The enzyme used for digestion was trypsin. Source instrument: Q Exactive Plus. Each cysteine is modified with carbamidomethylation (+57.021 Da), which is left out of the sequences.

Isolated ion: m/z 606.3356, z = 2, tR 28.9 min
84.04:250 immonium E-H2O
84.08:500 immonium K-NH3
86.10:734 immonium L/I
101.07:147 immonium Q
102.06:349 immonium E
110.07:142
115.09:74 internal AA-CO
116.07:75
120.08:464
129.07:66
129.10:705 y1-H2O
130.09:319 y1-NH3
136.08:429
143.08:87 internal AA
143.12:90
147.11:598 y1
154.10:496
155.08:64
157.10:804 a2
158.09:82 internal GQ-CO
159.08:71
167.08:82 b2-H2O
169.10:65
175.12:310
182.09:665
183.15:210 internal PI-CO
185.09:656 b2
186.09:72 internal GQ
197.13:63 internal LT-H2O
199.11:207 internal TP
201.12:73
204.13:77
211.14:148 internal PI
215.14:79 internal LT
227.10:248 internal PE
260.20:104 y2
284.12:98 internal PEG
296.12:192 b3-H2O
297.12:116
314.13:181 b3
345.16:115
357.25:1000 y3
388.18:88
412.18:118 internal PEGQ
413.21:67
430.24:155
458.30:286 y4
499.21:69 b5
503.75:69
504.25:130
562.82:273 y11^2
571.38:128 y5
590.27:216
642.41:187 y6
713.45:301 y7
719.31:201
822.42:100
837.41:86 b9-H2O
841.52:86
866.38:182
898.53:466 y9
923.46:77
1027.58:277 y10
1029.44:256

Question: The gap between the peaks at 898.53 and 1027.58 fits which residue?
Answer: Delta = 129.05; match: glutamate (E) (residue mass 129.04).

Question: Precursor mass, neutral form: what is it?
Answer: 1210.657 Da, the result of (m/z minus 1.00728) times 2.

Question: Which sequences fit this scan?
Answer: SPEGQAALTPIK
Estimated probability: 99%

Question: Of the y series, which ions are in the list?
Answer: y1, y2, y3, y4, y5, y6, y7, y9, y10 and y11.

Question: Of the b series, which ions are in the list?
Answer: b2, b3 and b5.

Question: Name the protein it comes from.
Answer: Uncharacterized protein (PTTT1_LOCUS32942, A0A8J9T9E1), residues 311 to 322.